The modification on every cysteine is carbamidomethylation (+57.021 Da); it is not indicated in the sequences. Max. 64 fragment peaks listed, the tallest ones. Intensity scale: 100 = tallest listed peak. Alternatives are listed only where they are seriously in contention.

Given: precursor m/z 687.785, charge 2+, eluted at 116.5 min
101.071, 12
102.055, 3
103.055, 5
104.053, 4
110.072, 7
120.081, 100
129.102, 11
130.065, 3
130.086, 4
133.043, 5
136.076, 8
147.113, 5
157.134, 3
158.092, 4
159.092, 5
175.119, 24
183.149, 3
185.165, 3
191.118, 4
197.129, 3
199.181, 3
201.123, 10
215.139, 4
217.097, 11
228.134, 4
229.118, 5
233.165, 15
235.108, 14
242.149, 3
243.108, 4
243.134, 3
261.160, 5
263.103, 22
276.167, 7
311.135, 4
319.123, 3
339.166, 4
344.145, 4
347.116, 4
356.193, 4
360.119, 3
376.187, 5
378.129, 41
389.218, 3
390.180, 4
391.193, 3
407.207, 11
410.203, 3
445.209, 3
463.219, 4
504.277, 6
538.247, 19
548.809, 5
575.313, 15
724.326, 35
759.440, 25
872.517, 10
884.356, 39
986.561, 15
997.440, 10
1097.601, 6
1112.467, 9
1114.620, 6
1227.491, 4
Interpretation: FDDLCWMMTR
P(correct): 0.99
Formula: C59H87N15O17S3
Calculated monoisotopic mass: 1373.5566 Da
Share of listed intensity explained: 61%
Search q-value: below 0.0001
Source protein: PH domain-containing protein (def6c, A0A8P4GMD6)
Taxon: Dicentrarchus labrax
Measured neutral mass: 1373.555 Da
Order taken from the database: none
Ion assignments:
175.119 y1
276.167 y2
407.207 y3
538.247 y4
724.326 y5
884.356 y6
997.440 y7
1112.467 y8
1227.491 y9
263.103 b2
378.129 b3
158.092 y1-NH3
390.180 y3-NH3
360.119 b3-H2O
235.108 a2
201.123 internal DL-CO
229.118 internal DL
319.123 internal CW-CO
344.145 internal DDL
347.116 internal CW
104.053 imm M
120.081 imm F
133.043 imm C(cam)
159.092 imm W
Probably co-isolated: FLQNLALALSER, charge 2, m/z 687.89; its peaks: b2 261.160, b3 389.218, y3 391.193, y4 504.277, y5 575.313, y7 759.440, y8 872.517, y9 986.561, y10 1114.620

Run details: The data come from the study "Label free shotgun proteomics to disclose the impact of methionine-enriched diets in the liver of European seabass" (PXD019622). Origin (species): Dicentrarchus labrax. Sample conditions: material: liver; time: 85 days of feeding. Proteins were digested with trypsin. Acquisition was done on Q Exactive.